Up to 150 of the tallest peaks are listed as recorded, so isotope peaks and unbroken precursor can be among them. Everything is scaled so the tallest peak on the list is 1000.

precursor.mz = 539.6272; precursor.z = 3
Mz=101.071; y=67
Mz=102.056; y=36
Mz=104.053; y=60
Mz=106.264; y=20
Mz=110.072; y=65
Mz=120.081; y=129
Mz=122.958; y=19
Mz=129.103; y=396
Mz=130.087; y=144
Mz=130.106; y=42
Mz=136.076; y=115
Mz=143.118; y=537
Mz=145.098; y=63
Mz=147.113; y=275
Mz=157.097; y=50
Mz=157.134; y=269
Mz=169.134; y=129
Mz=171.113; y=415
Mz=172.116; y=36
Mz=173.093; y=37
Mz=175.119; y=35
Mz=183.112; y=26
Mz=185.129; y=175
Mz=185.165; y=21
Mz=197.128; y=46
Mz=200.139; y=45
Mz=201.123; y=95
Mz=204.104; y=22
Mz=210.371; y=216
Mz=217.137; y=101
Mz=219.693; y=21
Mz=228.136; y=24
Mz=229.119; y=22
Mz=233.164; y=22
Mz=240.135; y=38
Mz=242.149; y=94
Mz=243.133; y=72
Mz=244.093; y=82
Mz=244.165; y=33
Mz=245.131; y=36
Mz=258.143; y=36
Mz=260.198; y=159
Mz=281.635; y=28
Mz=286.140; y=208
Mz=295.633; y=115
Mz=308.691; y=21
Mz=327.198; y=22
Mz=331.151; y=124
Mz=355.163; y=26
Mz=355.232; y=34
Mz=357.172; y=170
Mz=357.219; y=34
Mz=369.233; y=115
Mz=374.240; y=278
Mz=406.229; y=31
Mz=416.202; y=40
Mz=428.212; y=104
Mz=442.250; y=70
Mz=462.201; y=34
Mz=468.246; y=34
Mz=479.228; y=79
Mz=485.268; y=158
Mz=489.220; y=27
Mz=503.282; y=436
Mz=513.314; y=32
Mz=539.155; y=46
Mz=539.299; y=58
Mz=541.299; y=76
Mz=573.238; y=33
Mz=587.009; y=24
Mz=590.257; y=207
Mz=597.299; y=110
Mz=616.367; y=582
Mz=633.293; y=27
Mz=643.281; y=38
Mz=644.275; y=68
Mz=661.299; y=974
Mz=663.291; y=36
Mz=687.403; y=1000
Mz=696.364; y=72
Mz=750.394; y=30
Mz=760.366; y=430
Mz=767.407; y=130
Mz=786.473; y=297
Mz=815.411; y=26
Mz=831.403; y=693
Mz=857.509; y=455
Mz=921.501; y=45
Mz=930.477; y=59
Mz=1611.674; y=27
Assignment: KGM(ox)EQAVAVAIENLK
Confidence: 0.99
Modifications: oxidation on M3
Formula: C69H121N19O23S
Monoisotopic mass: 1615.8603 Da
Precursor neutral mass: 1615.860 Da
Order not fixed by the main ion series: K1-E4
Assignments: Imm-Q (101.071), Imm-E (102.056), Imm-M (104.053), y1-H2O+ (129.103), y1-NH3+ (130.087), y1-H2O+ isotope (130.106), int AV-CO (143.118), y1+ (147.113), int AI-CO (157.134), int AV (171.113), int AV isotope (172.116), int AI (185.129), int NL-CO (200.139), int NL (228.136), int AVA (242.149), int IE (243.133), int EN (244.093), y2+ (260.198), b5++ (295.633), y5++ (308.691), b6++ (331.151), int AVAI (355.232), y3-NH3+ (357.219), y3+ (374.240), b8++ (416.202), int EQAV (428.212), b4+ (462.201), y4-H2O+ (485.268), y4+ (503.282), b5-NH3+ (573.238), b5+ (590.257), b6-CH4SO+ (597.299), y5+ (616.367), b6-H2O+ (643.281), b6-NH3+ (644.275), b6+ (661.299), y6+ (687.403), b7-CH4SO+ (696.364), b7+ (760.366), b8-CH4SO+ (767.407), y7+ (786.473), b8+ (831.403), y8+ (857.509), b9+ (930.477)

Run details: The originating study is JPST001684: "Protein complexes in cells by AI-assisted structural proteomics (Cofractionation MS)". The sample was sourced from Bacillus subtilis subsp. subtilis str. 168. The sample: strain: 168. Enzyme used for proteolysis: trypsin. Measurements were performed with Q Exactive as the instrument.